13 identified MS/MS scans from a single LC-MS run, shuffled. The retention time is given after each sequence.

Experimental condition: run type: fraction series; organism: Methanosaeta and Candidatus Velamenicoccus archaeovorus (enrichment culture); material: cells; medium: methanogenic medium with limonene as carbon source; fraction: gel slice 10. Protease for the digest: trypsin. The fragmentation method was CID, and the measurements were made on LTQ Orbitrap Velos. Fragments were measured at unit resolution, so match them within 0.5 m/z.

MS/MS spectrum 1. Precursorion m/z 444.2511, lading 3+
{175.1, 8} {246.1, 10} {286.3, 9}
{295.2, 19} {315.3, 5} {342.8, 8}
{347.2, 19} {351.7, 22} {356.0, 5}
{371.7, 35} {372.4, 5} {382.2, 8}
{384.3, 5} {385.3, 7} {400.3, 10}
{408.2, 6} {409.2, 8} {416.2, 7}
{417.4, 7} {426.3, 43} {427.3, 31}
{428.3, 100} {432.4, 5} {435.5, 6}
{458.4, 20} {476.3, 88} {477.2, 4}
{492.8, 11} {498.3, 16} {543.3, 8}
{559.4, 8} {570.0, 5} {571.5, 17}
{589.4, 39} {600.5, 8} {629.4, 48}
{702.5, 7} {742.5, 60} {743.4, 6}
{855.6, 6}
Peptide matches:
  IGDVLMLLETAR - 99%
Peak annotations:
{175.1, 8} [y1] {246.1, 10} [y2] {286.3, 9} [none]
{295.2, 19} [y5(2+)] {315.3, 5} [b6(2+)] {342.8, 8} [y6-H2O(2+)]
{347.2, 19} [y3] {351.7, 22} [y6(2+)] {356.0, 5} [none]
{371.7, 35} [b7(2+)] {372.4, 5} [none] {382.2, 8} [none]
{384.3, 5} [none] {385.3, 7} [b4] {400.3, 10} [none]
{408.2, 6} [y7-H2O(2+)] {409.2, 8} [none] {416.2, 7} [none]
{417.4, 7} [none] {426.3, 43} [none] {427.3, 31} [none]
{428.3, 100} [b8(2+)] {432.4, 5} [none] {435.5, 6} [none]
{458.4, 20} [none] {476.3, 88} [y4] {477.2, 4} [y4 iso1]
{492.8, 11} [b9(2+)] {498.3, 16} [b5] {543.3, 8} [b10(2+)]
{559.4, 8} [none] {570.0, 5} [b11-H2O(2+)] {571.5, 17} [none]
{589.4, 39} [y5] {600.5, 8} [y11-H2O(2+)] {629.4, 48} [b6]
{702.5, 7} [y6] {742.5, 60} [b7] {743.4, 6} [b7 iso1]
{855.6, 6} [b8]
tR = 74.0 min

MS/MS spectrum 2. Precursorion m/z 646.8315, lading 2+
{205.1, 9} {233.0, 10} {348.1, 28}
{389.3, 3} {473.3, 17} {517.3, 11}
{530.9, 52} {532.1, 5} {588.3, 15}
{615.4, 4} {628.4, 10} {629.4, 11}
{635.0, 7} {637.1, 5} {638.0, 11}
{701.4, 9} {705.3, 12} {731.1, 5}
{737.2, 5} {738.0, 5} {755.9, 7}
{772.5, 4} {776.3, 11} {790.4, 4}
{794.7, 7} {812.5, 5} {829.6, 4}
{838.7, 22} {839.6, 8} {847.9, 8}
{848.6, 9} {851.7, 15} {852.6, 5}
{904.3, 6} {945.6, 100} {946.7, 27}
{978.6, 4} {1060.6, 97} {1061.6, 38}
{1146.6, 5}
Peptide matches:
  TMDPFLAQLEK - 99%
Peak annotations:
{205.1, 9} [a2] {233.0, 10} [b2] {348.1, 28} [b3]
{389.3, 3} [y3] {473.3, 17} [y8(2+)] {517.3, 11} [y4]
{530.9, 52} [y9(2+)] {532.1, 5} [none] {588.3, 15} [y5]
{615.4, 4} [none] {628.4, 10} [none] {629.4, 11} [none]
{635.0, 7} [none] {637.1, 5} [none] {638.0, 11} [parent-H2O(2+)]
{701.4, 9} [y6] {705.3, 12} [b6] {731.1, 5} [none]
{737.2, 5} [none] {738.0, 5} [none] {755.9, 7} [none]
{772.5, 4} [none] {776.3, 11} [b7] {790.4, 4} [none]
{794.7, 7} [none] {812.5, 5} [none] {829.6, 4} [none]
{838.7, 22} [none] {839.6, 8} [none] {847.9, 8} [none]
{848.6, 9} [y7] {851.7, 15} [none] {852.6, 5} [none]
{904.3, 6} [b8] {945.6, 100} [y8] {946.7, 27} [y8 iso1]
{978.6, 4} [none] {1060.6, 97} [y9] {1061.6, 38} [y9 iso1]
{1146.6, 5} [b10]
tR = 58.4 min

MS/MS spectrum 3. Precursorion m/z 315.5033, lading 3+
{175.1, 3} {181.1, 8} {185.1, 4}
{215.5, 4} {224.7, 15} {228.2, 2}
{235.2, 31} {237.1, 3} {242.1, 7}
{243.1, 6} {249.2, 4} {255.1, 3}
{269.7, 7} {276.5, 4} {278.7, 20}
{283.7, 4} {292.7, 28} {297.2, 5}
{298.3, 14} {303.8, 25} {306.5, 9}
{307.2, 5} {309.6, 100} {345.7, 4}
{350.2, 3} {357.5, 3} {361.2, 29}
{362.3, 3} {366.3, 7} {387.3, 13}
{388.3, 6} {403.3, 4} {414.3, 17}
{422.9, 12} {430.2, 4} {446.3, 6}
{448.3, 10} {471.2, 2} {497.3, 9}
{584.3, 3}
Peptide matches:
  VHIFSGER - 99%
Peak annotations:
{175.1, 3} [y1] {181.1, 8} [none] {185.1, 4} [none]
{215.5, 4} [none] {224.7, 15} [y4(2+)] {228.2, 2} [none]
{235.2, 31} [none] {237.1, 3} [b2] {242.1, 7} [none]
{243.1, 6} [none] {249.2, 4} [b4(2+)] {255.1, 3} [none]
{269.7, 7} [none] {276.5, 4} [none] {278.7, 20} [none]
{283.7, 4} [none] {292.7, 28} [b5(2+)] {297.2, 5} [none]
{298.3, 14} [y5(2+)] {303.8, 25} [none] {306.5, 9} [none]
{307.2, 5} [none] {309.6, 100} [parent-H2O(3+)] {345.7, 4} [none]
{350.2, 3} [b3] {357.5, 3} [none] {361.2, 29} [y3]
{362.3, 3} [y3 iso1] {366.3, 7} [none] {387.3, 13} [none]
{388.3, 6} [none] {403.3, 4} [none] {414.3, 17} [y7-H2O(2+)]
{422.9, 12} [none] {430.2, 4} [none] {446.3, 6} [none]
{448.3, 10} [y4] {471.2, 2} [none] {497.3, 9} [b4]
{584.3, 3} [b5]
tR = 20.7 min

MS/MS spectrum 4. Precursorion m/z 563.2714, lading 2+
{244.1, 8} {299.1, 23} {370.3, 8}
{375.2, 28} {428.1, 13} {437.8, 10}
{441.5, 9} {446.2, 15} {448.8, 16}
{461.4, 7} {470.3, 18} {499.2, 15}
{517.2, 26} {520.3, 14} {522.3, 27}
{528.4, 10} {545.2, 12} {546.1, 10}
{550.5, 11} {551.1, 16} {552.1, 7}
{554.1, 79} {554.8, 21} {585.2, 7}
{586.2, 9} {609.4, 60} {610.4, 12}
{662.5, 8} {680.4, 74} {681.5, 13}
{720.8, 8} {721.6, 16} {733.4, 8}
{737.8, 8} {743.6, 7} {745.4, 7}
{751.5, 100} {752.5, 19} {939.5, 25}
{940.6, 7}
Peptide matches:
  GEGMAASFTVR - 99%
Peak annotations:
{244.1, 8} [b3] {299.1, 23} [none] {370.3, 8} [none]
{375.2, 28} [b4] {428.1, 13} [b5-H2O] {437.8, 10} [none]
{441.5, 9} [none] {446.2, 15} [b5] {448.8, 16} [none]
{461.4, 7} [y9-H2O(2+)] {470.3, 18} [y9(2+)] {499.2, 15} [b6-H2O]
{517.2, 26} [b6] {520.3, 14} [none] {522.3, 27} [y4]
{528.4, 10} [none] {545.2, 12} [none] {546.1, 10} [none]
{550.5, 11} [none] {551.1, 16} [none] {552.1, 7} [none]
{554.1, 79} [parent-H2O(2+)] {554.8, 21} [none] {585.2, 7} [none]
{586.2, 9} [b7-H2O] {609.4, 60} [y5] {610.4, 12} [y5 iso1]
{662.5, 8} [y6-H2O] {680.4, 74} [y6] {681.5, 13} [y6 iso1]
{720.8, 8} [none] {721.6, 16} [none] {733.4, 8} [y7-H2O or b8-H2O]
{737.8, 8} [none] {743.6, 7} [none] {745.4, 7} [none]
{751.5, 100} [y7] {752.5, 19} [y7 iso1] {939.5, 25} [y9]
{940.6, 7} [y9 iso1]
tR = 35.3 min

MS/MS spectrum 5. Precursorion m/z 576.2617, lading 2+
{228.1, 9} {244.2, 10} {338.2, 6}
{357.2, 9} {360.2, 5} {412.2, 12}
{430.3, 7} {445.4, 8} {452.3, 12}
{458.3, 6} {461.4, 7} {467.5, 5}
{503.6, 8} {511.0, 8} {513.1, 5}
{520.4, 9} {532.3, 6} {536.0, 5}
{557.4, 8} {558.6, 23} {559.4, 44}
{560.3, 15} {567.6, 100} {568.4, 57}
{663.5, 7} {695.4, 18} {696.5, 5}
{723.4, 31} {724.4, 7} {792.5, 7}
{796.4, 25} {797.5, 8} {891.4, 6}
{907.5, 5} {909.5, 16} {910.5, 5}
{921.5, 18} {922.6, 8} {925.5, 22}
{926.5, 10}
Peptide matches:
  MVEEAM(+15.99)AAQR - 99%
Peak annotations:
{228.1, 9} [none] {244.2, 10} [none] {338.2, 6} [none]
{357.2, 9} [y3-NH3] {360.2, 5} [b3] {412.2, 12} [none]
{430.3, 7} [none] {445.4, 8} [y4] {452.3, 12} [y8-H2O(2+)]
{458.3, 6} [none] {461.4, 7} [none] {467.5, 5} [none]
{503.6, 8} [none] {511.0, 8} [y9(2+)] {513.1, 5} [none]
{520.4, 9} [none] {532.3, 6} [a5] {536.0, 5} [none]
{557.4, 8} [none] {558.6, 23} [none] {559.4, 44} [none]
{560.3, 15} [none] {567.6, 100} [parent-H2O(2+)] {568.4, 57} [none]
{663.5, 7} [y6] {695.4, 18} [none] {696.5, 5} [none]
{723.4, 31} [none] {724.4, 7} [none] {792.5, 7} [y7]
{796.4, 25} [none] {797.5, 8} [none] {891.4, 6} [none]
{907.5, 5} [none] {909.5, 16} [none] {910.5, 5} [none]
{921.5, 18} [y8] {922.6, 8} [y8 iso1] {925.5, 22} [none]
{926.5, 10} [none]
tR = 15.9 min

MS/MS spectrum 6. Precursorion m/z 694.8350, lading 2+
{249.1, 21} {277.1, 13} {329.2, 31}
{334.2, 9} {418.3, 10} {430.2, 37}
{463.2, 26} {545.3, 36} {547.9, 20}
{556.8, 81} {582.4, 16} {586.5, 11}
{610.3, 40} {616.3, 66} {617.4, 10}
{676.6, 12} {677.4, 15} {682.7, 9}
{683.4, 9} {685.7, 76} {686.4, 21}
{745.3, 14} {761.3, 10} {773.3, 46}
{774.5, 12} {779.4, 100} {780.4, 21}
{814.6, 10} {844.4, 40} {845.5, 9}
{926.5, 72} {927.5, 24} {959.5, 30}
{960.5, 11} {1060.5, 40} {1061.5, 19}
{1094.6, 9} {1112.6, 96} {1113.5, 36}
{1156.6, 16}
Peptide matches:
  YIWFYADTPGR - 99%
Peak annotations:
{249.1, 21} [a2] {277.1, 13} [b2] {329.2, 31} [y3]
{334.2, 9} [none] {418.3, 10} [none] {430.2, 37} [y4]
{463.2, 26} [b3] {545.3, 36} [y5] {547.9, 20} [y9-H2O(2+)]
{556.8, 81} [y9(2+)] {582.4, 16} [a4] {586.5, 11} [none]
{610.3, 40} [b4] {616.3, 66} [y6] {617.4, 10} [y6 iso1]
{676.6, 12} [none] {677.4, 15} [none] {682.7, 9} [none]
{683.4, 9} [none] {685.7, 76} [parent-H2O(2+)] {686.4, 21} [none]
{745.3, 14} [none] {761.3, 10} [y7-H2O] {773.3, 46} [b5]
{774.5, 12} [none] {779.4, 100} [y7] {780.4, 21} [y7 iso1]
{814.6, 10} [none] {844.4, 40} [b6] {845.5, 9} [b6 iso1]
{926.5, 72} [y8] {927.5, 24} [y8 iso1] {959.5, 30} [b7]
{960.5, 11} [b7 iso1] {1060.5, 40} [b8] {1061.5, 19} [b8 iso1]
{1094.6, 9} [y9-H2O] {1112.6, 96} [y9] {1113.5, 36} [y9 iso1]
{1156.6, 16} [none]
tR = 61.4 min

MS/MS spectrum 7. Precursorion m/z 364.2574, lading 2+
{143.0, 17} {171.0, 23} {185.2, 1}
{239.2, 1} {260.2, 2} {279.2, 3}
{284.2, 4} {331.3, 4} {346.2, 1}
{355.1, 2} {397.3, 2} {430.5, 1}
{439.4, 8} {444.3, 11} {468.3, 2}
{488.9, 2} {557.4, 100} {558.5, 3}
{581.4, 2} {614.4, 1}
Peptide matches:
  AVLIALK - 99%
Peak annotations:
{143.0, 17} [a2] {171.0, 23} [b2] {185.2, 1} [none]
{239.2, 1} [none] {260.2, 2} [none] {279.2, 3} [y5(2+)]
{284.2, 4} [b3] {331.3, 4} [y3] {346.2, 1} [none]
{355.1, 2} [none] {397.3, 2} [b4] {430.5, 1} [none]
{439.4, 8} [none] {444.3, 11} [y4] {468.3, 2} [b5]
{488.9, 2} [none] {557.4, 100} [y5] {558.5, 3} [y5 iso1]
{581.4, 2} [b6] {614.4, 1} [none]
tR = 36.2 min

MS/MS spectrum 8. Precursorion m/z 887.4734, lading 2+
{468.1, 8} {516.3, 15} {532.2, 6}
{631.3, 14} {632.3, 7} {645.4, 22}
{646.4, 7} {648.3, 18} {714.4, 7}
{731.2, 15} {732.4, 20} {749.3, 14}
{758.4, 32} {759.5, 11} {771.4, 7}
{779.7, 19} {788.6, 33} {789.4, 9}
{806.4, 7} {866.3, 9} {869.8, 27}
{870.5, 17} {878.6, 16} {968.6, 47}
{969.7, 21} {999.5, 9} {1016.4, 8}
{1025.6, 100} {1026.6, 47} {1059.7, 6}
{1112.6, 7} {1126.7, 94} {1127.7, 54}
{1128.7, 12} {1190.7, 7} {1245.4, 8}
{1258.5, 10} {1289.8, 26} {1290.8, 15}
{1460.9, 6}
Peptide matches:
  VVDGNYTGPILEEVIR - 99%
Peak annotations:
{468.1, 8} [none] {516.3, 15} [y4] {532.2, 6} [none]
{631.3, 14} [b6-NH3] {632.3, 7} [b6-NH3 iso1] {645.4, 22} [y5]
{646.4, 7} [y5 iso1] {648.3, 18} [b6] {714.4, 7} [none]
{731.2, 15} [y13(2+) or b7-H2O] {732.4, 20} [b7-NH3] {749.3, 14} [b7]
{758.4, 32} [y6] {759.5, 11} [y6 iso1] {771.4, 7} [none]
{779.7, 19} [none] {788.6, 33} [y14(2+)] {789.4, 9} [none]
{806.4, 7} [b8] {866.3, 9} [none] {869.8, 27} [none]
{870.5, 17} [none] {878.6, 16} [parent-H2O(2+)] {968.6, 47} [y8]
{969.7, 21} [y8 iso1] {999.5, 9} [b10-NH3] {1016.4, 8} [b10]
{1025.6, 100} [y9] {1026.6, 47} [y9 iso1] {1059.7, 6} [none]
{1112.6, 7} [b11-NH3] {1126.7, 94} [y10] {1127.7, 54} [y10 iso1]
{1128.7, 12} [none] {1190.7, 7} [none] {1245.4, 8} [none]
{1258.5, 10} [none] {1289.8, 26} [y11] {1290.8, 15} [y11 iso1]
{1460.9, 6} [y13]
tR = 62.8 min

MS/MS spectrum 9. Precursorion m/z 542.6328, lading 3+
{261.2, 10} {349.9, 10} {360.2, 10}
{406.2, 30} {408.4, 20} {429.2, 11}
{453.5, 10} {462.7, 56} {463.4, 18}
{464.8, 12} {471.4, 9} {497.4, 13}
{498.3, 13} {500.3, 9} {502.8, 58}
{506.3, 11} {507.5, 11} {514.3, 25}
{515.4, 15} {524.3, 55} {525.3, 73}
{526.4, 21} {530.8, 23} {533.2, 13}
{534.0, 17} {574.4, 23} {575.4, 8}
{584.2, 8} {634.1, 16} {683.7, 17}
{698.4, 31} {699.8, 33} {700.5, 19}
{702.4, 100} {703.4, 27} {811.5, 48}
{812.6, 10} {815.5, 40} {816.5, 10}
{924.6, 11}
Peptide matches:
  NLDLNQLIQDVVGGK - 99%
Peak annotations:
{261.2, 10} [y3] {349.9, 10} [none] {360.2, 10} [y4]
{406.2, 30} [b7(2+)] {408.4, 20} [y8(2+)] {429.2, 11} [none]
{453.5, 10} [none] {462.7, 56} [b8(2+)] {463.4, 18} [none]
{464.8, 12} [y9(2+)] {471.4, 9} [none] {497.4, 13} [none]
{498.3, 13} [none] {500.3, 9} [none] {502.8, 58} [none]
{506.3, 11} [none] {507.5, 11} [none] {514.3, 25} [none]
{515.4, 15} [none] {524.3, 55} [none] {525.3, 73} [none]
{526.4, 21} [none] {530.8, 23} [none] {533.2, 13} [none]
{534.0, 17} [none] {574.4, 23} [y6] {575.4, 8} [y6 iso1]
{584.2, 8} [none] {634.1, 16} [b11(2+)] {683.7, 17} [b12(2+)]
{698.4, 31} [b6] {699.8, 33} [y13(2+)] {700.5, 19} [none]
{702.4, 100} [y7] {703.4, 27} [y7 iso1] {811.5, 48} [b7]
{812.6, 10} [b7 iso1] {815.5, 40} [y8] {816.5, 10} [y8 iso1]
{924.6, 11} [b8]
tR = 75.7 min

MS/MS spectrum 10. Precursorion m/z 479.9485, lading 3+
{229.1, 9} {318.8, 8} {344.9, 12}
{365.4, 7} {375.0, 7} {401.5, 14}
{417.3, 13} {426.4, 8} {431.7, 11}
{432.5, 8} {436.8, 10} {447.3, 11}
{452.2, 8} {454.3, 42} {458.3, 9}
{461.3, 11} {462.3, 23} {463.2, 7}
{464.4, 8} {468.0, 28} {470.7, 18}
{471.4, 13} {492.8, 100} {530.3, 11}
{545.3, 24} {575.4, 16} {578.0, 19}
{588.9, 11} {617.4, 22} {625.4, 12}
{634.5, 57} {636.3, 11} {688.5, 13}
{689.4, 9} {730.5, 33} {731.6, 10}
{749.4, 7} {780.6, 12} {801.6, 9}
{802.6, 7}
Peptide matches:
  AVLGIGPGDLSTLPK - 99%
Peak annotations:
{229.1, 9} [none] {318.8, 8} [none] {344.9, 12} [none]
{365.4, 7} [none] {375.0, 7} [none] {401.5, 14} [none]
{417.3, 13} [none] {426.4, 8} [a5] {431.7, 11} [none]
{432.5, 8} [none] {436.8, 10} [none] {447.3, 11} [b10(2+)]
{452.2, 8} [none] {454.3, 42} [b5] {458.3, 9} [y4]
{461.3, 11} [none] {462.3, 23} [none] {463.2, 7} [none]
{464.4, 8} [y9(2+)] {468.0, 28} [none] {470.7, 18} [none]
{471.4, 13} [none] {492.8, 100} [y10(2+)] {530.3, 11} [none]
{545.3, 24} [y5] {575.4, 16} [none] {578.0, 19} [y12(2+)]
{588.9, 11} [b13-H2O(2+)] {617.4, 22} [none] {625.4, 12} [none]
{634.5, 57} [y13(2+)] {636.3, 11} [none] {688.5, 13} [none]
{689.4, 9} [none] {730.5, 33} [none] {731.6, 10} [none]
{749.4, 7} [none] {780.6, 12} [b9] {801.6, 9} [none]
{802.6, 7} [none]
tR = 57.8 min

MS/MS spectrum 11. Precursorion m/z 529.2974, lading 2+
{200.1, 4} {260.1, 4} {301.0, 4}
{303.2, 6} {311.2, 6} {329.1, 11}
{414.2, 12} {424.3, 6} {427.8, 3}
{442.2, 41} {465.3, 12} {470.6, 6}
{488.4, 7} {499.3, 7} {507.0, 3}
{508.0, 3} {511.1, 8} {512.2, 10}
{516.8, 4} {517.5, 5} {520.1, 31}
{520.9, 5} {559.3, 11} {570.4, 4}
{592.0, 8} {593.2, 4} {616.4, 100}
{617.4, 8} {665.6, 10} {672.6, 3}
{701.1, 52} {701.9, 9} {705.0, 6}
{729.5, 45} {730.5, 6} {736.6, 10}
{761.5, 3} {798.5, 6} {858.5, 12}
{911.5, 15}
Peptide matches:
  AGAELGADIIK - 99%
Peak annotations:
{200.1, 4} [b3] {260.1, 4} [y2] {301.0, 4} [none]
{303.2, 6} [none] {311.2, 6} [b4-H2O] {329.1, 11} [b4]
{414.2, 12} [a5] {424.3, 6} [b5-H2O] {427.8, 3} [none]
{442.2, 41} [b5] {465.3, 12} [y9(2+)] {470.6, 6} [none]
{488.4, 7} [y4] {499.3, 7} [b6] {507.0, 3} [none]
{508.0, 3} [none] {511.1, 8} [none] {512.2, 10} [none]
{516.8, 4} [none] {517.5, 5} [none] {520.1, 31} [parent-H2O(2+)]
{520.9, 5} [none] {559.3, 11} [y5] {570.4, 4} [b7]
{592.0, 8} [none] {593.2, 4} [none] {616.4, 100} [y6]
{617.4, 8} [y6 iso1] {665.6, 10} [none] {672.6, 3} [none]
{701.1, 52} [none] {701.9, 9} [none] {705.0, 6} [none]
{729.5, 45} [y7] {730.5, 6} [y7 iso1] {736.6, 10} [none]
{761.5, 3} [none] {798.5, 6} [b9] {858.5, 12} [y8]
{911.5, 15} [b10]
tR = 38.8 min

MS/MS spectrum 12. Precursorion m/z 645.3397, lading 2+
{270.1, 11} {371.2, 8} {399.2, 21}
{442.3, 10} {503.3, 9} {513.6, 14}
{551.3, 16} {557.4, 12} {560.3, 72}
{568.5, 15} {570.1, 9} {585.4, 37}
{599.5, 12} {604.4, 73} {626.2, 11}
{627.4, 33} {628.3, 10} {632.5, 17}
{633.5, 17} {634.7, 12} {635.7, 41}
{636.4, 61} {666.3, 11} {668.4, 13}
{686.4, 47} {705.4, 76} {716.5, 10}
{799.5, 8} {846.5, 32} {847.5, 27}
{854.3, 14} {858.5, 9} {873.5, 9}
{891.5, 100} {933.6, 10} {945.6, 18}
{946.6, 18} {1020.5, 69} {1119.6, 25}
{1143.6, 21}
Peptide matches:
  GIVEWTGDTALK - 99%
Peak annotations:
{270.1, 11} [b3] {371.2, 8} [a4] {399.2, 21} [b4]
{442.3, 10} [none] {503.3, 9} [none] {513.6, 14} [none]
{551.3, 16} [y10-H2O(2+)] {557.4, 12} [a5] {560.3, 72} [y10(2+)]
{568.5, 15} [none] {570.1, 9} [none] {585.4, 37} [b5]
{599.5, 12} [none] {604.4, 73} [y6] {626.2, 11} [none]
{627.4, 33} [none] {628.3, 10} [none] {632.5, 17} [none]
{633.5, 17} [none] {634.7, 12} [none] {635.7, 41} [none]
{636.4, 61} [parent-H2O(2+)] {666.3, 11} [none] {668.4, 13} [b6-H2O]
{686.4, 47} [b6] {705.4, 76} [y7] {716.5, 10} [none]
{799.5, 8} [none] {846.5, 32} [none] {847.5, 27} [none]
{854.3, 14} [none] {858.5, 9} [b8] {873.5, 9} [y8-H2O]
{891.5, 100} [y8] {933.6, 10} [none] {945.6, 18} [none]
{946.6, 18} [none] {1020.5, 69} [y9] {1119.6, 25} [y10]
{1143.6, 21} [b11]
tR = 49.7 min

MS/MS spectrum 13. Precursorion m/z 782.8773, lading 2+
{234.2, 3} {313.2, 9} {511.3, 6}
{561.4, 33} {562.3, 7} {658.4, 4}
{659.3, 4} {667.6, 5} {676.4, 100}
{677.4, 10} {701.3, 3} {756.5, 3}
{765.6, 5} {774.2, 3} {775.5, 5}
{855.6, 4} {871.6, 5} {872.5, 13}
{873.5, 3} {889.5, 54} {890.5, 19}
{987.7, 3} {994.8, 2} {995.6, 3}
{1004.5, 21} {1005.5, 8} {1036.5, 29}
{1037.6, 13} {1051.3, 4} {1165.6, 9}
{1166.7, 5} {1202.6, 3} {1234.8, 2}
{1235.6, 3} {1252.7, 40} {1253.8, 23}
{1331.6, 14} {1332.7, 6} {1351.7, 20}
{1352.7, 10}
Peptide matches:
  NVVSEFNVDPTESK - 99%
Peak annotations:
{234.2, 3} [y2] {313.2, 9} [b3] {511.3, 6} [b5-H2O]
{561.4, 33} [y5] {562.3, 7} [y5 iso1] {658.4, 4} [none]
{659.3, 4} [none] {667.6, 5} [y12-H2O(2+)] {676.4, 100} [y6 or b6]
{677.4, 10} [none] {701.3, 3} [none] {756.5, 3} [none]
{765.6, 5} [none] {774.2, 3} [none] {775.5, 5} [y7]
{855.6, 4} [none] {871.6, 5} [none] {872.5, 13} [b8-NH3 or y8-NH3]
{873.5, 3} [none] {889.5, 54} [y8] {890.5, 19} [y8 iso1]
{987.7, 3} [b9-NH3] {994.8, 2} [none] {995.6, 3} [none]
{1004.5, 21} [b9] {1005.5, 8} [b9 iso1] {1036.5, 29} [y9]
{1037.6, 13} [y9 iso1] {1051.3, 4} [none] {1165.6, 9} [y10]
{1166.7, 5} [y10 iso1] {1202.6, 3} [b11] {1234.8, 2} [none]
{1235.6, 3} [y11-NH3] {1252.7, 40} [y11] {1253.8, 23} [y11 iso1]
{1331.6, 14} [b12] {1332.7, 6} [b12 iso1] {1351.7, 20} [y12]
{1352.7, 10} [y12 iso1]
tR = 45.5 min